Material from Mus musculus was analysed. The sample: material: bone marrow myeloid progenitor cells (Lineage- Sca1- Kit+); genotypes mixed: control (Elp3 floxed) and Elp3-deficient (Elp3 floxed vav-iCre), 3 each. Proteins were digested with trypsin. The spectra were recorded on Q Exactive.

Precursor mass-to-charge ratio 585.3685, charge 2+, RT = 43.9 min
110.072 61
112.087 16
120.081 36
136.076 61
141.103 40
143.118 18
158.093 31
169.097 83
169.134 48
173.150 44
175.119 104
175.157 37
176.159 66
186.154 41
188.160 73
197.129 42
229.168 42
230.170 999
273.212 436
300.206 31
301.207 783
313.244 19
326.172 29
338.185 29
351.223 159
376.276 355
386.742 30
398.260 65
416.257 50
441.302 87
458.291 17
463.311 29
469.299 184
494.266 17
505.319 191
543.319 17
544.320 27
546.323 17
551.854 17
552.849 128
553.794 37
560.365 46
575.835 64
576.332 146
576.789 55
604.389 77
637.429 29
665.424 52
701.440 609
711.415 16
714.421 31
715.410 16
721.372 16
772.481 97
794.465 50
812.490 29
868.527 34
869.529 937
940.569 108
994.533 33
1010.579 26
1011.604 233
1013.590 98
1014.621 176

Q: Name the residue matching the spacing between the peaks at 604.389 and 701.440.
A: They sit 97.051 apart, and that matches proline (P) (residue mass 97.053).

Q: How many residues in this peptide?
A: The peptide has 7 residues.

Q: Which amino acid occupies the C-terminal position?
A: Residue: lysine (K).

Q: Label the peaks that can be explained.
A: y1 = 376.276 | y2 = 505.319 | y3 = 604.389 | y4 = 701.440 | y4(2+) = 351.223 | y5 = 772.481 | y5(2+) = 386.742 | y6 = 869.529 | b1 = 301.207 | b2 = 398.260 | b3 = 469.299 | b5 = 665.424 | b6 = 794.465 | a1 = 273.212 | a3 = 441.302 | a5 = 637.429 | internal-PA-CO = 141.103 | internal-PA = 169.097 | internal-PV-CO = 169.134 | internal-PV = 197.129 | internal-PVE = 326.172 | tag ion = 230.170

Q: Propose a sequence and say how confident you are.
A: (+229.16)-APAPVEK(+229.16)
Confidence in the match: near certain

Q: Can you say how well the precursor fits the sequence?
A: m/z (calc) = 585.3684; error = +0.3 ppm.

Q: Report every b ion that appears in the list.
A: b1, b2, b3, b5 and b6.

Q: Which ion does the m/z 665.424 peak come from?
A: The peak at m/z 665.424 is the ion b5, which here means the first 5 residues (APAPV), charge 1+.